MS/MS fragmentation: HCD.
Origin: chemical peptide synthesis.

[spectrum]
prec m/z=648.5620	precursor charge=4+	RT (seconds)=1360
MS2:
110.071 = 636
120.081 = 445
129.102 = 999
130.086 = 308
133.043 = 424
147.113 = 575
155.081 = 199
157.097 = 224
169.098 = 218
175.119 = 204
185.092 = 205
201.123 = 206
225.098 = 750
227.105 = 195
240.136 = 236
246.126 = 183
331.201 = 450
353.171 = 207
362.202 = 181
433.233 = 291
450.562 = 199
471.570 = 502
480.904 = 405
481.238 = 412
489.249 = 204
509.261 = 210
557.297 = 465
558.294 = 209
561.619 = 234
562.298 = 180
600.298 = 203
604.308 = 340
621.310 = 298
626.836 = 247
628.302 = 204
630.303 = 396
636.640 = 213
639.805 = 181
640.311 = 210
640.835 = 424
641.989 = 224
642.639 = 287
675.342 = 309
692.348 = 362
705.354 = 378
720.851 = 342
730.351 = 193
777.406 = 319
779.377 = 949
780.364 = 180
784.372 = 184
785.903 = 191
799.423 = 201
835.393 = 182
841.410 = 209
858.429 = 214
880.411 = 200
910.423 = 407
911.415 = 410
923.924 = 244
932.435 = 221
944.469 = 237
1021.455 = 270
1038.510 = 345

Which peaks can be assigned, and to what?
147.11 [y1+ +K], 362.20 [y3+ +NT], 621.31 [y5+ +MQ], 692.35 [y6+ +A], 779.38 [y7+ +S], 910.42 [y8+ +M], 835.39 [y21+++], 225.10 [b2+ +SH], 705.35 [b6+], 353.17 [b6++], 640.84 [b11++], 720.85 [b12++ +C[+57.0215]], 480.90 [b12+++], 777.41 [b13++ +I], 841.41 [b14++ +Q], 129.10 [y1-H2O+], 130.09 [y1-NH3+], 1021.46 [y9-NH3+], 784.37 [b7-H2O+], 110.07 [imm. H], 133.04 [imm. C(cam)], 481.24 [b12+++ isotope]

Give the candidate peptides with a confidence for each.
1) SHQKSHPVIEHC[+57.0215]IQMSAMQNTK [very high, 99%]

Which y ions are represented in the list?
y1, y3, y5, y6, y7, y8 and y21.